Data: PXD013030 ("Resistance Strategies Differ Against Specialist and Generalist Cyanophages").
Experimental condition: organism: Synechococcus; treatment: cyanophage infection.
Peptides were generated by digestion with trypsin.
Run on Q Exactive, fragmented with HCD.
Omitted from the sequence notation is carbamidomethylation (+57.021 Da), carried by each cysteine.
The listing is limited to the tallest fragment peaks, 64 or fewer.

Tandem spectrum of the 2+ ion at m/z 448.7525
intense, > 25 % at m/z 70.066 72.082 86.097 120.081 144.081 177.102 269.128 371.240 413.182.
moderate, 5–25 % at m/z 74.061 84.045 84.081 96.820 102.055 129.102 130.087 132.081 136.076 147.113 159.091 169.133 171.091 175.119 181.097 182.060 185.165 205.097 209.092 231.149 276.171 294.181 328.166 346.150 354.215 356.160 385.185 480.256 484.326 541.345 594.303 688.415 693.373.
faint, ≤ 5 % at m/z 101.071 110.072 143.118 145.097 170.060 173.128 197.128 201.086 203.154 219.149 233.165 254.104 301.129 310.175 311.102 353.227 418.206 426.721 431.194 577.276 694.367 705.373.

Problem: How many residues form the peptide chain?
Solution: The peptide has 8 residues.

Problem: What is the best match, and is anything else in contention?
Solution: (-17.03)-QPFGLPVR
Confidence in the match: very strong, 99%

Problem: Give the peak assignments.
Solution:
175.119,y1
371.240,y3
484.326,y4
541.345,y5
688.415,y6
209.092,b2
356.160,b3
413.182,b4
353.227,y3-H2O
354.215,y3-NH3
84.045,a1
181.097,a2
328.166,a3
385.185,a4
169.133,int. PV-CO
177.102,int. FG-CO
197.128,int. PV
205.097,int. FG
70.066,imm. P
72.082,imm. V
86.097,imm. L/I
101.071,imm. Q
120.081,imm. F

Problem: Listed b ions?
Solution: b2, b3 and b4.